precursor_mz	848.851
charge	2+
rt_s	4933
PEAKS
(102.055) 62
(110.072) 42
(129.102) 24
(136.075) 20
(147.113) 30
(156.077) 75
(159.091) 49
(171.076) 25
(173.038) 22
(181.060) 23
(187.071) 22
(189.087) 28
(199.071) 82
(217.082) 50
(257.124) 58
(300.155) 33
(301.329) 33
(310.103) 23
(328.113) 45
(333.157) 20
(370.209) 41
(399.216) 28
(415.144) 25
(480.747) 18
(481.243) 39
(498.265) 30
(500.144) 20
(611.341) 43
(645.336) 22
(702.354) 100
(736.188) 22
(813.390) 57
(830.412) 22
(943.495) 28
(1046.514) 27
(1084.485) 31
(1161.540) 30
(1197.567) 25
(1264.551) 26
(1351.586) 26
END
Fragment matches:
156.077 → y1 +H
257.124 → y2 +T
370.209 → y3 +L
498.265 → y4 +Q
645.336 → y5 +F
702.354 → y6 +G
830.412 → y7 +Q
943.495 → y8 +L
1046.514 → y9 +C
1161.540 → y10 +D
1264.551 → y11 +C
1351.586 → y12 +S
217.082 → b2 +ES
481.243 → y4-NH3
813.390 → y7-NH3
199.071 → b2-H2O
328.113 → b3-H2O
415.144 → b4-H2O
736.188 → b7-H2O
102.055 → a1
189.087 → a2
333.157 → internal QGF
110.072 → imm. H
Peptide: ESESCDCLQGFQLTH [99%]
Mods: none
Elemental formula: C69H105N19O27S2
Explained intensity: 67%
Neutral mass: 1695.687 Da
Cleavage: one end was not made by the enzyme
Residues the ladder does not order: E1-S2

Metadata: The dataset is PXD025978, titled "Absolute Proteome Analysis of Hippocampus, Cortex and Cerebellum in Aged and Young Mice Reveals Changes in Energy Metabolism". Sample organism: Mus musculus. Sample details: strain: C57BL/10J; extract: SDS lysate, MED FASP LysC and trypsin digest. Protein digestion was performed with trypsin. Note that the data were acquired on Q Exactive HF with HCD fragmentation.